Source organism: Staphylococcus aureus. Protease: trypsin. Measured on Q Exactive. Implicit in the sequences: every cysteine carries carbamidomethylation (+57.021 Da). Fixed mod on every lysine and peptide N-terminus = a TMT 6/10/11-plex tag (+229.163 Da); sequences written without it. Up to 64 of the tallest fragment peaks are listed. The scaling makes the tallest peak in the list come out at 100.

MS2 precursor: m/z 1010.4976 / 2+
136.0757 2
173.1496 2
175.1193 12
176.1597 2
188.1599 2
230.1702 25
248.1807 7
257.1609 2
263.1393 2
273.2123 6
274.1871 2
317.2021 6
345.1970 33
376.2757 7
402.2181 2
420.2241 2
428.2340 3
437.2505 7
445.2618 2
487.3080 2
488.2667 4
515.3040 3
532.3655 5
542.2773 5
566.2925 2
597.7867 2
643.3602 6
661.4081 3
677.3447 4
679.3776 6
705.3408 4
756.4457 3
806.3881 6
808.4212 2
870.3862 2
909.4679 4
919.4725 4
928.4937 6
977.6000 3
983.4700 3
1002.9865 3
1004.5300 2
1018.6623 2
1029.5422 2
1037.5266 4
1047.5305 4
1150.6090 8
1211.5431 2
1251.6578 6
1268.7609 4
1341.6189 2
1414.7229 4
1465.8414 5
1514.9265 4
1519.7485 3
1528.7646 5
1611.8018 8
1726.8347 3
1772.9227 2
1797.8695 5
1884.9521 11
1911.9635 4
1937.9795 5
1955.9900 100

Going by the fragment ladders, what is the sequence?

Precursor m/z 1010.4976, charge 2+, neutral mass 2018.981 Da.

y ions, from the C-terminus, starting at water plus a proton (19.018):
y1 175.1193: +156.1015 = R
y2 274.1871: +99.0678 = V
y3 437.2505: +163.0634 = Y
y4 566.2925: +129.0420 = E
y5 679.3776: +113.0851 = L/I
y6 808.4212: +129.0436 = E
y7 909.4679: +101.0467 = T
y8 1037.5266: +128.0587 = Q
y9 1150.6090: +113.0824 = L/I
y10 1251.6578: +101.0488 = T
y11 1414.7229: +163.0651 = Y
y12 1528.7646: +114.0417 = N
The whole peptide (MH+) lies 491.22 above the last y ion, matching a gap, perhaps D + M(+15.99), after taking off the terminal +229.16

Reading the b ions from the N-terminus, with a proton (1.007) as the start:
b1 345.1970: +344.1897 = D with the terminal +229.16
b? 870.3862: +525.1892 = unidentified residues
b? 983.4700: +113.0838 = L/I
b? 1341.6189: +358.1489 = unidentified residues

The complement of y 1528.7646 lies 147.03 from b 345.1970: M(+15.99)

The peptide matched here is DM(+15.99)NYTLQTEIEYVR; its mass is calculated as 2018.982 Da. Caveat: nothing in these steps tells L from I.

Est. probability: 0.99
Matched peaks:
  136.0757 Imm-Y
  175.1193 y1
  230.1702 whole tag
  257.1609 y2-NH3
  274.1871 y2
  317.2021 a1
  345.1970 b1
  420.2241 y3-NH3
  428.2340 b2-CH4SO
  437.2505 y3
  542.2773 b3-CH4SO
  566.2925 y4
  679.3776 y5
  705.3408 b4-CH4SO
  806.3881 b5-CH4SO
  808.4212 y6
  870.3862 b5
  909.4679 y7
  919.4725 b6-CH4SO
  983.4700 b6
  1037.5266 y8
  1047.5305 b7-CH4SO
  1150.6090 y9
  1251.6578 y10
  1341.6189 b9
  1414.7229 y11
  1519.7485 b11-CH4SO
  1528.7646 y12
  1611.8018 y13-CH4SO